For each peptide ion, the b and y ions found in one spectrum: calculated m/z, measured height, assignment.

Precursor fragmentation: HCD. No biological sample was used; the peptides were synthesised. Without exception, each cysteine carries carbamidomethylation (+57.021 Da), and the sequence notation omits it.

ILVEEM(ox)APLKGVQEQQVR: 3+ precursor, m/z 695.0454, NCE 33
175.1190 170 y1
227.1754 859 b2
274.1874 40 y2
326.2438 90 b3
402.2459 60 y3
530.3045 130 y4
536.2989 130 y9^2+
641.3673 500 y11^2+
659.3471 110 y5
676.8859 240 y12^2+
750.4036 240 y13^2+
787.4057 250 y6
814.9249 320 y14^2+
879.4462 589 y15^2+
886.4741 100 y7
928.9803 999 y16^2+
943.4955 689 y8
985.5224 200 y17^2+
1071.5906 200 y9
1184.6746 30 y10
1281.7274 390 y11
1352.7645 30 y12

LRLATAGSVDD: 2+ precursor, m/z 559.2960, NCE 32
134.0448 270 y1
249.0717 999 y2
270.1924 60 b2
313.7029 20 b6^2+
342.2136 30 b7^2+
348.1401 70 y3
383.2765 30 b3
385.7296 80 b8^2+
454.3136 130 b4
492.1936 20 y5
555.3613 160 b5
563.2308 20 y6
626.3984 260 b6
664.2784 10 y7
683.4199 340 b7
770.4519 919 b8
869.5203 529 b9
984.5472 110 b10

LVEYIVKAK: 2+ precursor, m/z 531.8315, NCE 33
147.1128 170 y1
213.1598 549 b2
218.1499 150 y2
342.2024 160 b3
346.2449 340 y3
361.2340 20 y6^2+
425.7553 40 y7^2+
445.3133 320 y4
475.2895 70 y8^2+
505.2657 160 b4
558.3973 280 y5
618.3497 10 b5
721.4607 450 y6
850.5033 999 y7
949.5717 190 y8

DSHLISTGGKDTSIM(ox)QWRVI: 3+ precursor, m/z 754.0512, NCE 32
132.1019 50 y1
231.1703 20 y2
340.1252 999 b3
387.2714 150 y3
424.7260 20 y6^2+
453.2092 689 b4
481.2680 20 y7^2+
498.7591 20 b10^2+
556.2725 70 b11^2+
566.2933 240 b5
573.3508 170 y4
606.7964 40 b12^2+
632.8214 30 y10^2+
650.3124 40 b13^2+
653.3253 50 b6
696.8688 50 y11^2+
701.4093 190 y5
706.8544 10 b14^2+
725.3796 30 y12^2+
753.8903 170 y13^2+
780.3721 10 b15^2+
804.4141 80 y14^2+
811.3945 30 b8
847.9302 280 y15^2+
848.4447 420 y6
868.4159 30 b9
904.4722 230 y16^2+
961.0142 100 y17^2+
961.5288 190 y7
1048.5608 90 y8
1149.6085 80 y9
1264.6354 70 y10

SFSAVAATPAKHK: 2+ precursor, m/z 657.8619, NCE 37
147.1128 88 y1
235.1077 812 b2
284.1717 549 y2
322.1397 483 b3
393.1768 241 b4
412.2667 154 y3
461.7771 44 y9^2+
483.3038 44 y4
492.2453 77 b5
540.8116 33 y11^2+
580.3566 999 y5
681.4042 263 y6
752.4413 351 y7
823.4785 867 y8
922.5469 340 y9
993.5840 121 y10
1080.6160 220 y11

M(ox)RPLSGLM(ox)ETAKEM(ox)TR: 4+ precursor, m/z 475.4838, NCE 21
175.1190 20 y1
257.6440 40 b4^2+
301.1600 110 b5^2+
304.1438 30 b2
329.6707 50 b6^2+
376.1920 30 y6^2+
376.8390 200 y9^3+
386.2127 100 b7^2+
414.5337 90 y10^3+
426.7158 150 y7^2+
433.5408 120 y11^3+
459.7304 689 b8^2+
462.5515 200 y12^3+
491.2371 360 y8^2+
514.2806 190 b4
524.2517 20 b9^2+
532.5971 40 y14^3+
552.2446 20 y4
564.7548 999 y9^2+
574.7756 10 b10^2+
584.6308 20 y15^3+
601.3126 210 b5
610.2941 10 b11^2+
621.2969 130 y10^2+
649.8076 330 y11^2+
658.3341 340 b6
674.3416 30 b12^2+
693.3236 330 y12^2+
751.3767 10 y6
771.4182 120 b7

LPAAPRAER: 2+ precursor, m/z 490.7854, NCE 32
175.1190 739 y1
211.1441 70 b2
282.1812 80 b3
304.1616 20 y2
314.6799 40 y5^2+
350.1985 70 y6^2+
353.2183 40 b4
375.1987 20 y3
385.7170 70 y7^2+
434.2434 999 y8^2+
628.3525 100 y5
699.3896 40 y6
770.4268 130 y7
806.4519 370 b8
867.4796 60 y8

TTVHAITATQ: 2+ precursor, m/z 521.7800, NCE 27
147.0764 999 y1
203.1026 40 b2
248.1241 549 y2
319.1612 50 y3
362.7030 10 b7^2+
398.2216 20 b8^2+
420.2089 50 y4
439.2299 90 b4
448.7455 40 b9^2+
510.2671 270 b5
623.3511 360 b6
724.3988 210 b7
795.4359 340 b8
840.4574 20 y8
896.4836 370 b9

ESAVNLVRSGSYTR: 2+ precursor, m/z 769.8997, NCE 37
175.1190 999 y1
217.0819 252 b2
276.1666 105 y2
288.1190 715 b3
387.1874 168 b4
413.7119 63 y7^2+
439.2299 63 y3
463.2462 74 y8^2+
501.2303 116 b5
519.7881 158 y9^2+
526.2620 74 y4
576.8096 84 y10^2+
583.2834 221 y5
614.3144 116 b6
626.3439 63 y11^2+
661.8624 105 y12^2+
670.3155 620 y6
705.3784 841 y13^2+
713.3828 32 b7
826.4166 32 y7
869.4839 126 b8
925.4850 21 y8
956.5160 21 b9
1013.5374 42 b10
1038.5691 21 y9
1100.5695 126 b11
1152.6119 53 y10
1263.6328 95 b12
1364.6804 137 b13